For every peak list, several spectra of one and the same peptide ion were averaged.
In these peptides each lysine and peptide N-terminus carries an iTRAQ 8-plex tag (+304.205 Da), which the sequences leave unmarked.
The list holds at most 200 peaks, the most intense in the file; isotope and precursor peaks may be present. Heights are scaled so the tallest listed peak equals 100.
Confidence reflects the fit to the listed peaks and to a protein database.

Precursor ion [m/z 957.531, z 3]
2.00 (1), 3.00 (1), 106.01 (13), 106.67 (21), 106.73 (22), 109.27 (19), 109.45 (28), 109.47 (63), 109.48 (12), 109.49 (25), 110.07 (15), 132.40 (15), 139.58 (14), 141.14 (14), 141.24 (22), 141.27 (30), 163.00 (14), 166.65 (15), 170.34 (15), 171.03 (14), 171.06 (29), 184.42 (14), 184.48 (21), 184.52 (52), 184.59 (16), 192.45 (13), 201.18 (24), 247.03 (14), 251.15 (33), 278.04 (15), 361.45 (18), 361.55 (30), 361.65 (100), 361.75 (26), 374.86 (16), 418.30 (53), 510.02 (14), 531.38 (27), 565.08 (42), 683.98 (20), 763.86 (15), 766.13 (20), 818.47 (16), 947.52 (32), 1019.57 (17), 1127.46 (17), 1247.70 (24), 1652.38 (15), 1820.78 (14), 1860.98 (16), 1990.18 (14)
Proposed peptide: LIETGEAIIYSEPEKPVMSR [90%]
Chemical formula: C114[13C]14H212N30[15N]2O39S; Calculated monoisotopic mass: 2869.5721 Da; Intensity explained: 13%; Backbone bonds with an ion: 5 of 19; From protein: Leucine--tRNA ligase, cytoplasmic (At1g09620, F4I116); Protein's organism: Arabidopsis thaliana; Residues whose order the peaks leave open: E3-G5, A7-E12, P13-R20
Peak annotations:
418.30,b1
531.38,b2
818.47,b5
947.52,b6
1247.70,y8

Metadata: Biological source: Arabidopsis thaliana. Fragmentation: HCD.